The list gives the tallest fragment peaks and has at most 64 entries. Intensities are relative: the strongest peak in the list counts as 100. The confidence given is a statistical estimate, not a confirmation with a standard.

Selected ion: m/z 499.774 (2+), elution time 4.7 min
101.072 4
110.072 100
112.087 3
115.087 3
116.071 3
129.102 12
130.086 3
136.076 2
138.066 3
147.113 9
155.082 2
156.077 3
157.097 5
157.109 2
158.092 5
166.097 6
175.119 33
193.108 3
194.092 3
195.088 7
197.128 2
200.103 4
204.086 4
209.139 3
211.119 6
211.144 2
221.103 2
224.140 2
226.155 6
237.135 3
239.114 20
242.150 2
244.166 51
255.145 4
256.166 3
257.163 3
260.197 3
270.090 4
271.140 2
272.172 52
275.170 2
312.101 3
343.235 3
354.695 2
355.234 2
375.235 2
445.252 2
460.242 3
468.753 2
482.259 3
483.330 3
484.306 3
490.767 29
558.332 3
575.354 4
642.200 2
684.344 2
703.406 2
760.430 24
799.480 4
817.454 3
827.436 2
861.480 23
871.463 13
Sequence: HTGQTVTVR - almost certain, 99%
Molecular formula: C41H71N15O14
Calculated mass: 997.5305 Da
Share of listed intensity explained: 50%
Cleavages seen: 6 of 8
Species: Chlamydomonas reinhardtii
Measured neutral mass: 997.533 Da
Assignments:
101.072 4 immonium Q
110.072 100 immonium H
112.087 3 immonium R-17
115.087 3 ?
116.071 3 ?
129.102 12 ?
130.086 3 ?
136.076 2 ?
138.066 3 ?
147.113 9 ?
155.082 2 ?
156.077 3 ?
157.097 5 ?
157.109 2 y1-18
158.092 5 y1-17
166.097 6 ?
175.119 33 y1
193.108 3 ?
194.092 3 ?
195.088 7 ?
197.128 2 ?
200.103 4 ?
204.086 4 b4-17^2
209.139 3 ?
211.119 6 a2
211.144 2 ?
221.103 2 b2-18
224.140 2 ?
226.155 6 ?
237.135 3 ?
239.114 20 b2
242.150 2 ?
244.166 51 ?
255.145 4 ?
256.166 3 ?
257.163 3 y2-17
260.197 3 ?
270.090 4 ?
271.140 2 ?
272.172 52 ?
275.170 2 ?
312.101 3 ?
343.235 3 ?
354.695 2 ?
355.234 2 ?
375.235 2 y3
445.252 2 ?
460.242 3 ?
468.753 2 ?
482.259 3 ?
483.330 3 ?
484.306 3 ?
490.767 29 p-18^2
558.332 3 ?
575.354 4 y5
642.200 2 ?
684.344 2 ?
703.406 2 y6
760.430 24 y7
799.480 4 ?
817.454 3 ?
827.436 2 ?
861.480 23 y8
871.463 13 ?

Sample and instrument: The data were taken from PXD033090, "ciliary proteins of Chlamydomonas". The sample under study is from Chlamydomonas reinhardtii. Conditions of this sample: strain: 21gr (CC-1690, mt+); genotype: wild type; material: cilia. Digested with trypsin. Acquired on Q Exactive HF with HCD.